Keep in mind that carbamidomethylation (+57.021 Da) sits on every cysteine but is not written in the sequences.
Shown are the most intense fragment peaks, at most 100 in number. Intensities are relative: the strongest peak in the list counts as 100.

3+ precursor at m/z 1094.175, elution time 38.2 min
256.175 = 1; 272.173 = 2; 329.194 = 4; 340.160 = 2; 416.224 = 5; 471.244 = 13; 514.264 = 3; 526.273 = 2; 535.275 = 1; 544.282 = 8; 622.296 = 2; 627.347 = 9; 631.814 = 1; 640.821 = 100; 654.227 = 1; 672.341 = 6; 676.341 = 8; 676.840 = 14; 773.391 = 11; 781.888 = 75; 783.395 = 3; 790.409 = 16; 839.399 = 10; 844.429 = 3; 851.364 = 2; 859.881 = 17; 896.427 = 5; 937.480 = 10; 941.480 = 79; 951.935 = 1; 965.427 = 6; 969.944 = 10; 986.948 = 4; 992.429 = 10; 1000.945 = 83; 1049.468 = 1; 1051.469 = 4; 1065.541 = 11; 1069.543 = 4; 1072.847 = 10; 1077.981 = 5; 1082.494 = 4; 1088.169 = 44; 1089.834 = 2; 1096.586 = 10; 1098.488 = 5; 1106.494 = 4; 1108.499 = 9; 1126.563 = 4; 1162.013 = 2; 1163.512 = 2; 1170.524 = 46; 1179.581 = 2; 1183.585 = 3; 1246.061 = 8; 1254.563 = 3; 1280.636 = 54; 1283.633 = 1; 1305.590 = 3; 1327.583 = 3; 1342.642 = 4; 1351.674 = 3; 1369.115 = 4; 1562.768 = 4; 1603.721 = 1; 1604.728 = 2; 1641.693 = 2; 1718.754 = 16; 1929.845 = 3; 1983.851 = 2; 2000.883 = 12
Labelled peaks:
b2 256.18
y2 272.17
y3 329.19
int NAPG 340.16
y4 416.22
y9(2+) 471.24
b4 514.26
y5-H2O 526.27
y10(2+) 535.28
y5 544.28
b5 627.35
y13-H2O(2+) 631.81
y13(2+) 640.82
y6 672.34
y14(2+) 676.34
y7 773.39
y16(2+) 781.89
b6 790.41
y17(2+) 839.40
y8 844.43
b13-NH3(2+) 851.36
b13(2+) 859.88
y18(2+) 896.43
b7 937.48
y9 941.48
b15(2+) 965.43
y19(2+) 969.94
b16-NH3(2+) 992.43
b16(2+) 1000.95
b17(2+) 1049.47
y20(2+) 1051.47
b8 1065.54
y10 1069.54
precursor-CH4SO(3+) 1072.85
b18(2+) 1077.98
precursor-H2O(3+) 1088.17
b19(2+) 1106.49
y21(2+) 1108.50
y11 1126.56
b20-NH3(2+) 1162.01
y22-H2O(2+) 1163.51
b20(2+) 1170.52
b9 1179.58
y12 1183.59
y23(2+) 1246.06
b22(2+) 1254.56
y13 1280.64
y24(2+) 1327.58
b10 1342.64
y14 1351.67
b24(2+) 1369.12
y16 1562.77
b12 1603.72
b12 iso1 1604.73
b13 1718.75
b15 1929.85
b16-NH3 1983.85
b16 2000.88
Proposed peptide: VREELYFQNYM[Oxidation]NDPNAPGGQPATQQSGPR 0.99
Modified residues: oxidation on M11 | Monoisotopic mass: 3279.5003 Da | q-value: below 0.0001

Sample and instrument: The sample originates from Arabidopsis thaliana. The sample: extract: IgG bead affinity purification, in-gel tryptic digest. Digest: trypsin. The spectra were recorded on maXis.